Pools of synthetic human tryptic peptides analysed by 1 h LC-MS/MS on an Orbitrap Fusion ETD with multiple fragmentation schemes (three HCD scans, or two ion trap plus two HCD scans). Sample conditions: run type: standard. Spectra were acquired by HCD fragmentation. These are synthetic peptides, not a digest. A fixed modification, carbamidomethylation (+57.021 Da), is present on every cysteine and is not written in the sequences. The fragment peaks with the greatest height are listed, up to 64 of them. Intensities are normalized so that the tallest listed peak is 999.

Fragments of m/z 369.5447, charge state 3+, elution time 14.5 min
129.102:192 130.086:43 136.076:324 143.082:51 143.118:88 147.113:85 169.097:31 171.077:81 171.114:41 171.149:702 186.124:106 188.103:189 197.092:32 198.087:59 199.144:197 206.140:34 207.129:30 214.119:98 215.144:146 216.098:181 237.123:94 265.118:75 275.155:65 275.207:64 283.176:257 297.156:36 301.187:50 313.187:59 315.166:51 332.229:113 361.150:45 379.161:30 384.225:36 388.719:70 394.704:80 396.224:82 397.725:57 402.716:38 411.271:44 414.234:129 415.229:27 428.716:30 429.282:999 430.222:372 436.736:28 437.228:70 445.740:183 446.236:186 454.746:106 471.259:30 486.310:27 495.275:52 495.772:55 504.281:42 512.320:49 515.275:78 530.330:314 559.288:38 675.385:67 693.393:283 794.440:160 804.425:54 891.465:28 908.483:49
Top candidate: VVNTYTPGKK
Confidence: 99%
Elemental formula: C50H83N13O15; Monoisotopic mass: 1105.6132 Da; Precursor mass error: -0.8 ppm; Bonds covered: 9 of 9
Fragment matches: 429.282 -> y4+, 171.149 -> a2+, 136.076 -> Y immonium, 530.330 -> y5+, 693.393 -> y6+, 283.176 -> int PGK, 199.144 -> b2+, 129.102 -> y1-H2O+, 188.103 -> int NT-CO, 446.236 -> y8-NH3++, 445.740 -> y8-H2O++, 216.098 -> int NT, 794.440 -> y7+, 215.144 -> y4++, 414.234 -> b4+, 332.229 -> y3+, 186.124 -> int GK, 454.746 -> y8++, 214.119 -> int VN, 237.123 -> int TY-CO, 147.113 -> y1+, 396.224 -> b4-H2O+, 265.118 -> int TY, 388.719 -> y7-H2O++, 675.385 -> y6-H2O+, 275.207 -> y2+, 313.187 -> b3+, 198.087 -> int NT-H2O, 397.725 -> y7++, 495.772 -> y9-H2O++ M+1, 495.275 -> y9-H2O++, 315.166 -> int VNT, 908.483 -> y8+, 512.320 -> y5-H2O+, 361.150 -> int NTY-H2O, 411.271 -> y4-H2O+, 130.086 -> y1-NH3+, 504.281 -> y9++, 559.288 -> b5-H2O+, 384.225 -> int TPGK, 297.156 -> int VNT-H2O, 379.161 -> int NTY, 891.465 -> y8-NH3+